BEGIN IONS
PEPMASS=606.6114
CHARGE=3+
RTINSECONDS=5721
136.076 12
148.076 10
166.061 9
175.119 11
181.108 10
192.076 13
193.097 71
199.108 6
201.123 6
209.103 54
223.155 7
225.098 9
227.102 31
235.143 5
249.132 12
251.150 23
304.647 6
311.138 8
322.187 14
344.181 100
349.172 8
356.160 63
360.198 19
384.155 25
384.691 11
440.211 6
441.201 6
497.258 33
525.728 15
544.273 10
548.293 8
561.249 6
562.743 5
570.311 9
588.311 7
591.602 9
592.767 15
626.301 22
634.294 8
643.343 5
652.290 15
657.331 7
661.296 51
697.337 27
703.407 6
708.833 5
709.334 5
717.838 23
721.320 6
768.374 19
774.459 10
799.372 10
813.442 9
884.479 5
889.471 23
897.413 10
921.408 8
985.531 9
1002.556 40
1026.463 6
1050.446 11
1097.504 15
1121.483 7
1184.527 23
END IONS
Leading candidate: [Carbamidomethyl]-YYLHSAEEAAEHNAR
Estimated confidence: 0.80
Runners-up: other (0.20)
Peaks accounted for:
- 136.076: immonium Y
- 175.119: y1
- 193.097: a1
- 223.155: LH-CO internal
- 225.098: HS internal
- 249.132: y4^2
- 251.150: LH internal
- 304.647: y5-H2O^2
- 349.172: y6^2
- 356.160: a2
- 360.198: y3
- 384.155: b2
- 384.691: y7^2
- 440.211: y8-H2O^2
- 441.201: y12^3
- 497.258: y4
- 525.728: b8^2
- 561.249: b9^2
- 592.767: y11^2
- 626.301: y5
- 634.294: b4
- 652.290: b11-H2O^2
- 661.296: b11^2
- 697.337: y6
- 708.833: y13-H2O^2
- 709.334: y13-NH3^2
- 717.838: y13^2
- 721.320: b5
- 768.374: y7
- 799.372: y14^2
- 897.413: y8
- 921.408: b7
- 1026.463: y9
- 1050.446: b8
- 1097.504: y10
- 1121.483: b9
- 1184.527: y11

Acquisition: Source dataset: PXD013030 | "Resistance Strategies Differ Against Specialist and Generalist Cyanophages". The peptides result from digestion with trypsin. Instrument and fragmentation method: Q Exactive, HCD.